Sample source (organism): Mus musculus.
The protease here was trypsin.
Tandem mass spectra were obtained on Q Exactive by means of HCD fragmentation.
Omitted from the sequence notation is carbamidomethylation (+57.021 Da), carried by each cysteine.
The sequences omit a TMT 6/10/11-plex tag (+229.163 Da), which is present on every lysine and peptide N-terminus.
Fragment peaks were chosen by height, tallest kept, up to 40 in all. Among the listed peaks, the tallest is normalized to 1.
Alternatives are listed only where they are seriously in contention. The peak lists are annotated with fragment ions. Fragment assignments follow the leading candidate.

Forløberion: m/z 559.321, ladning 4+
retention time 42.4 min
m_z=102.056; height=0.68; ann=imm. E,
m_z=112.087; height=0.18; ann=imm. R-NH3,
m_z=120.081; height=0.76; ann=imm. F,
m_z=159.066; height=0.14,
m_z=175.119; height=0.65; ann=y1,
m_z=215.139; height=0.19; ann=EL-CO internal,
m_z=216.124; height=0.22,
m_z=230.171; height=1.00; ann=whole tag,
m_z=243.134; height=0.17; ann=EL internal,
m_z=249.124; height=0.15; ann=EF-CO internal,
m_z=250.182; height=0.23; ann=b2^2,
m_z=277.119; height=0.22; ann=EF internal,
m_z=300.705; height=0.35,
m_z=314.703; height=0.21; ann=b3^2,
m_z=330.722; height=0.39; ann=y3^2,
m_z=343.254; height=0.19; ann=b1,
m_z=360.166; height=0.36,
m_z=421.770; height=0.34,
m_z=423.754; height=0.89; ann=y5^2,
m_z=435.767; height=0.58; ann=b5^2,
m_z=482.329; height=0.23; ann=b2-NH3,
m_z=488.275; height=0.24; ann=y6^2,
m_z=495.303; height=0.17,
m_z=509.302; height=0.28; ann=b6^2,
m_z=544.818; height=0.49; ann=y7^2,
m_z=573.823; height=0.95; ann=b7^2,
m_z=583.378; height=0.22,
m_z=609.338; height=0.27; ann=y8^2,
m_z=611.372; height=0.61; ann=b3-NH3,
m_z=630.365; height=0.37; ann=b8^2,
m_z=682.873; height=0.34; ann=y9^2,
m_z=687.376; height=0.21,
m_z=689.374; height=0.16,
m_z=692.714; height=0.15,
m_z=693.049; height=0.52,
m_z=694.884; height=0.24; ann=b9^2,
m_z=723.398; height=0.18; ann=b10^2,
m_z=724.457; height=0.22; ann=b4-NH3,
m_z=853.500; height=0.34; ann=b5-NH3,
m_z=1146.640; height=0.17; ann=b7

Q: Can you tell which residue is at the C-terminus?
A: Arginine (R).

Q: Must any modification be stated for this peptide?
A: No reportable modification.

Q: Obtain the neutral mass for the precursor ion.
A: With 1.00728 as the proton mass, (m/z − 1.00728) × 4 = 2233.255 Da.

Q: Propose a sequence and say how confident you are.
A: IRELEFELEGEQKR
Certainty: 99%
Also possible: nothing close